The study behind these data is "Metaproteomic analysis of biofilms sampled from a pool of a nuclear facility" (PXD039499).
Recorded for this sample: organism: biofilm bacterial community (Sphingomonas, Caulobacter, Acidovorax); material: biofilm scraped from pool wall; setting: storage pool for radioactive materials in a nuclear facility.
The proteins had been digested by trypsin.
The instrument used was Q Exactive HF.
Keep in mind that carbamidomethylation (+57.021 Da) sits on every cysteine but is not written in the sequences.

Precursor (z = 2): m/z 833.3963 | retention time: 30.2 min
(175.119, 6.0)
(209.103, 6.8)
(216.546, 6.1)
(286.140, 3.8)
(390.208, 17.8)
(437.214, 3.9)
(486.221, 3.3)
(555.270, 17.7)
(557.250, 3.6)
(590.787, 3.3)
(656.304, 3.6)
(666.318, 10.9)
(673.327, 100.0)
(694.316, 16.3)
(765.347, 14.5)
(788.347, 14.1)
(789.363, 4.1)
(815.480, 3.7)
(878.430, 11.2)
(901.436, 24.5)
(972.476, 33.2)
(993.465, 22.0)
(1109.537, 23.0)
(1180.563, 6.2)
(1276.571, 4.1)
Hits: {"GLDAEAHAIDPADQSR": "99%"}
PTMs: none
Calculated monoisotopic mass: 1664.7754 Da
Error: +1.6 ppm
Share of listed intensity explained: 96%
Cleavages seen: 9 of 15
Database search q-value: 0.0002
Neutral mass: 1664.778 Da
Residues the ladder does not order: G1-D3, A4-E5, P11-D13, Q14-S15
Ion assignments: {"673.327": "y6", "972.476": "y9", "901.436": "y8", "1109.537": "y10", "993.465": "b10", "390.208": "y3", "555.270": "y10(2+)", "694.316": "b7", "765.347": "b8", "788.347": "y7", "878.430": "b9", "666.318": "a7", "209.103": "AH internal", "1180.563": "y11", "175.119": "y1", "1276.571": "b13", "437.214": "HAID internal", "286.140": "b3", "557.250": "b6", "656.304": "y6-NH3", "590.787": "y11(2+)", "486.221": "b5"}